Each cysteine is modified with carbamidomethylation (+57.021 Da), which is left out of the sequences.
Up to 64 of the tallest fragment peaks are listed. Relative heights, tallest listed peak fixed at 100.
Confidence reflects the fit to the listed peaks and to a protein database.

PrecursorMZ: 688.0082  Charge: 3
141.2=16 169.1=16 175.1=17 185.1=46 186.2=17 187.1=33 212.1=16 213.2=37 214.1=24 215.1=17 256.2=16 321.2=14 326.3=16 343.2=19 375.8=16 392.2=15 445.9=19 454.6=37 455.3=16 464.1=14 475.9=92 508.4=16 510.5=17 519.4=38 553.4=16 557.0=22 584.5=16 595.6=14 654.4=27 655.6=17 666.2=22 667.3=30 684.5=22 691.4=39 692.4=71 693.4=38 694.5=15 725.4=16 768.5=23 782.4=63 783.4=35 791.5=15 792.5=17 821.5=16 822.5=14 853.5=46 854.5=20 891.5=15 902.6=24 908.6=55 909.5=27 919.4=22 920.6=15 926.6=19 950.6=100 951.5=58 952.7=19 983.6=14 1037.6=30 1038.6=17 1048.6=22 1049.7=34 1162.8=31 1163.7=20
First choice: NPEIVNTASVSPAGAFDASSK - confident, 99%
Calculated monoisotopic mass: 2061.0015 Da
Explained intensity: 43%
Protein match: Eukaryotic porin protein (TGME49_263300, A0A125YUK0)
Taxon: Toxoplasma gondii
Assignments: 212.1 b2 | 321.2 y3 | 475.9 y10(2+) | 510.5 y11-H2O(2+) | 519.4 y11(2+) | 553.4 b5 | 557.0 b11(2+) | 654.4 y6 | 725.4 y7 | 768.5 b7 | 782.4 y8 | 783.4 y8 M+1 | 821.5 b8-H2O | 853.5 y9 | 854.5 y9 M+1 | 908.6 b9-H2O | 909.5 b9-H2O M+1 | 950.6 y10 | 951.5 y10 M+1 | 1037.6 y11 | 1038.6 y11 M+1

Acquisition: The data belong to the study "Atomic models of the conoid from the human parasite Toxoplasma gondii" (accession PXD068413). Origin (species): Toxoplasma gondii. The protease used was trypsin. Acquisition was done on Orbitrap Eclipse. Fragment masses are of low resolution, good to about 0.5 m/z.